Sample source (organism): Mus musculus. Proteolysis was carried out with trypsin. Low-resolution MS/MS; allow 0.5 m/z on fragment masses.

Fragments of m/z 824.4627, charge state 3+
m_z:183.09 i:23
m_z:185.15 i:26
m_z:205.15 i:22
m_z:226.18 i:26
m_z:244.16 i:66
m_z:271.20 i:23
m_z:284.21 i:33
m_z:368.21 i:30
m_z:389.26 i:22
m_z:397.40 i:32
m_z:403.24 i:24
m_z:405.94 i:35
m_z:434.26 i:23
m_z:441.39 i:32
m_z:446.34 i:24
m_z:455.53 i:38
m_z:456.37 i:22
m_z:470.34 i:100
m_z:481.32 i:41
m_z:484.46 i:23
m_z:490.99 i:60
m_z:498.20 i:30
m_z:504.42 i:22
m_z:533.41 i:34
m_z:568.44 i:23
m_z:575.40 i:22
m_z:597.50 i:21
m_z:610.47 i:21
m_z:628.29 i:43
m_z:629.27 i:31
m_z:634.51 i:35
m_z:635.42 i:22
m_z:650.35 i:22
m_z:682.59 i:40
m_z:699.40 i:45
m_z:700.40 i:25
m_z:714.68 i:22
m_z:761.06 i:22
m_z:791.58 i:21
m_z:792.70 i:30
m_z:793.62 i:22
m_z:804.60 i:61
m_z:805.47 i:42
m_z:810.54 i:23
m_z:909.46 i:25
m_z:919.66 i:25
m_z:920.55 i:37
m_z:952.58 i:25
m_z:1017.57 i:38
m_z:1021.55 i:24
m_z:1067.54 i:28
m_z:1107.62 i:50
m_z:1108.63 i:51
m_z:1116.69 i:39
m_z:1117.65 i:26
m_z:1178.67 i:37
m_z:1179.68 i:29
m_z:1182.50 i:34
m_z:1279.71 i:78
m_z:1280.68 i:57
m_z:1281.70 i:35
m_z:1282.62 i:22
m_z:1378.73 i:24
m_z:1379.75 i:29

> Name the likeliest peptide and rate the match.
RNPLSNKVALVTASTDGIGFAIAR [99%]

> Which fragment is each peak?
271.20 b2
368.21 b3
405.94 b7++
455.53 b8++
481.32 b4
490.99 b9++
568.44 b5
634.51 y6
804.60 y8
810.54 b7
909.46 b8
919.66 b18++ or y9
952.58 y19++ or a9
1021.55 b20++
1107.62 y11
1178.67 y12
1179.68 y12 isotope
1279.71 y13
1280.68 y13 isotope
1378.73 y14

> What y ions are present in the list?
y6, y8, y11, y12, y13 and y14.